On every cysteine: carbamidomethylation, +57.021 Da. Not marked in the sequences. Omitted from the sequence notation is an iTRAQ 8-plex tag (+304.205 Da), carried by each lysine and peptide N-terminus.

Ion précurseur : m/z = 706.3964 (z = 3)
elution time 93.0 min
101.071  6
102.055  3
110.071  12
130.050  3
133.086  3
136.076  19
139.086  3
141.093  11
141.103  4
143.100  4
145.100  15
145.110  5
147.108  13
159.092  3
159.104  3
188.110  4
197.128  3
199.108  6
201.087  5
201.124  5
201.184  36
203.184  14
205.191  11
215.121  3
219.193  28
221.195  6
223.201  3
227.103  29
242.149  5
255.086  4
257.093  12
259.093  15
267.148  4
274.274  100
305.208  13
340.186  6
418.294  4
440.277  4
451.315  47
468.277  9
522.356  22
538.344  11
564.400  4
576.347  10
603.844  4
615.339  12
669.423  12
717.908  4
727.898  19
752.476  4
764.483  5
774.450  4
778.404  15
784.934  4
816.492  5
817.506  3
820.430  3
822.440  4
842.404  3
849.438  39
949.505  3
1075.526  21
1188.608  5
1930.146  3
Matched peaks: 102.055 is immonium E; 136.076 is immonium Y; 305.208 is intact tag; 340.186 is PEL internal; 440.277 is a1; 451.315 is y1; 468.277 is b1; 522.356 is y2; 615.339 is b2; 669.423 is y3; 778.404 is b3; 816.492 is y4; 849.438 is b4; 1075.526 is b6; 1188.608 is b7
Likeliest peptide: YFYAPELLFFAK, probability 99%
Modified residues: only the fixed ones; Monoisotopic mass: 2116.1859 Da; Mass error: -8.7 ppm; Intensity explained: 33%; Cleavages seen: 10 of 11; Protein match: Albumin (ALB, P02768); Protein positions: 172-183; Taxon: Homo sapiens; Peptide ends: one end was not made by the enzyme; Residues the ladder does not order: P5-E6

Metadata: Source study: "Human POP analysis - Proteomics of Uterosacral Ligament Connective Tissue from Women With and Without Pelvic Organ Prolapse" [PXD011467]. Biological source: Homo sapiens. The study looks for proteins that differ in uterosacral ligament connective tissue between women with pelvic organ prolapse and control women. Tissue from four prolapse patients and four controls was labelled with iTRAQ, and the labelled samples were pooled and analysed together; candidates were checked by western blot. The sample: material: uterosacral ligament connective tissue. Digestion enzyme: trypsin. The instrument in this experiment was Q Exactive.